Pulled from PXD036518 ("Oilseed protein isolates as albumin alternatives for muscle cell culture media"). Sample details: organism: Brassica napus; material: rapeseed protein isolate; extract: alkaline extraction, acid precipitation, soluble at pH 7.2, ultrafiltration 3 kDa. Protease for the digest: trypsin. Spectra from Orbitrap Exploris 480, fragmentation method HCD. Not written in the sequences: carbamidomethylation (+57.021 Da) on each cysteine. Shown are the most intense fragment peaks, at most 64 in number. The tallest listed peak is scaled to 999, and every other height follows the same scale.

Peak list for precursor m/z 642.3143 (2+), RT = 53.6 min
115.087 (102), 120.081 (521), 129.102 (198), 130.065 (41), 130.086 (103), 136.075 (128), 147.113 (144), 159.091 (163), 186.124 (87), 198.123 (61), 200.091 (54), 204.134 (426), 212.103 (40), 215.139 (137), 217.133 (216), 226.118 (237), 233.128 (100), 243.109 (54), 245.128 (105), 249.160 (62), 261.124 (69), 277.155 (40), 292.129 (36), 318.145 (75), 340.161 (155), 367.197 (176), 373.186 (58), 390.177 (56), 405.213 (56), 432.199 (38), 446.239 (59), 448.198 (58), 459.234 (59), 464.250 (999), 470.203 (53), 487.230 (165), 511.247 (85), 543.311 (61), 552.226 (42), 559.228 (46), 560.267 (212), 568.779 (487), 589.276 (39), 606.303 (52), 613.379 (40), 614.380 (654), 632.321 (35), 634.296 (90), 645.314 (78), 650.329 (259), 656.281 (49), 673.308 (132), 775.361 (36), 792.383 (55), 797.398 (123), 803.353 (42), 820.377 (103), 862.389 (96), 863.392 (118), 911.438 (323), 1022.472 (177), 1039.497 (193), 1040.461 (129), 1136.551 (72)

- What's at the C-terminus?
  Lysine, symbol K.

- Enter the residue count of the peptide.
  Peptide length = 10 residues.

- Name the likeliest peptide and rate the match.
  FPQNFWPYGK
Match probability: 99%
Also possible: none found

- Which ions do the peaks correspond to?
  F immonium 120.08, y(1)-H2O 129.10, y(1)-NH3 130.09, Y immonium 136.08, y(1) 147.11, W immonium 159.09, y(2)-H2O 186.12, int. PQ-CO 198.12, y(2) 204.13, a(2) 217.13, int. PQ 226.12, int. PY-CO 233.13, int. QN 243.11, b(2) 245.13, int. PY 261.12, int. PYG 318.15, int. PQN 340.16, y(3) 367.20, b(3) 373.19, int. QNF 390.18, y(4)-H2O 446.24, int. NFW 448.20, a(4) 459.23, y(4) 464.25, b(4)-NH3 470.20, b(4) 487.23, y(9)-NH3 2+ 560.27, y(9) 2+ 568.78, a(5) 606.30, b(5) 634.30, y(5) 650.33, int. PQNFW 673.31, a(6) 792.38, y(6) 797.40, b(6)-NH3 803.35, b(6) 820.38, y(7) 911.44, y(8)-NH3 1022.47, y(8) 1039.50, y(9) 1136.55

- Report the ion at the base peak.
  The signal at m/z 464.250 corresponds to y(4), namely the last 4 residues (PYGK), charge 1+.